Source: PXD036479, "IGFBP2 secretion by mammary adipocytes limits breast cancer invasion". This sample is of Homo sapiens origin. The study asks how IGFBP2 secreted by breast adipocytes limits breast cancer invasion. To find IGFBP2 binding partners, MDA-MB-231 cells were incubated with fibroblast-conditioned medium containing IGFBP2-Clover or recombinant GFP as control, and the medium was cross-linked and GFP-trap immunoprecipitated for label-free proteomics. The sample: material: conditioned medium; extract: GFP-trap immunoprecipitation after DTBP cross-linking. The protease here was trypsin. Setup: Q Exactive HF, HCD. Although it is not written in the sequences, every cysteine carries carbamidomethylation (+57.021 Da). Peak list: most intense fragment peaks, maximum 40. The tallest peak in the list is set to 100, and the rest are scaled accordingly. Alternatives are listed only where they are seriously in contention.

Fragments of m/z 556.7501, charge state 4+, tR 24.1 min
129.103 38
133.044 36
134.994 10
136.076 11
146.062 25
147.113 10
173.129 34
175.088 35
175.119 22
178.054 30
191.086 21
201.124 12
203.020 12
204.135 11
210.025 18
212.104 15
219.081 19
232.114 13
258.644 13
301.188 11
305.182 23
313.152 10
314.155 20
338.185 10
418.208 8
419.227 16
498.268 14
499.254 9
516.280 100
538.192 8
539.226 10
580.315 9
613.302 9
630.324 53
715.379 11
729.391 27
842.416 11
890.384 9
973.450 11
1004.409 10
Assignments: 147.113 -> y1+ +K, 204.135 -> y2+ +G, 305.182 -> y3+ +T, 419.227 -> y4+ +N, 516.280 -> y5+ +P, 258.644 -> y5++, 630.324 -> y6+ +N, 729.391 -> y7+ +V, 219.081 -> b2+ +MS, 973.450 -> b9+, 129.103 -> y1-H2O+, 498.268 -> y5-H2O+, 499.254 -> y5-NH3+, 613.302 -> y6-NH3+, 314.155 -> b3-H2O+, 191.086 -> a2+, 173.129 -> int SL-CO, 201.124 -> int SL, 212.104 -> int NP, 313.152 -> int PNT, 133.044 -> Imm-C(cam)
Interpretation: MSLNGQRGECW[+15.9949]CVNPNTGK (95%); else M[+15.9949]SLNGQRGECWCVNPNTGK (5%)
These differ only in where the modification sits.
Modified residues: oxidation on W11 | Backbone bonds with an ion: 9 of 18 | Organism: Homo sapiens | Precursor neutral mass: 2222.971 Da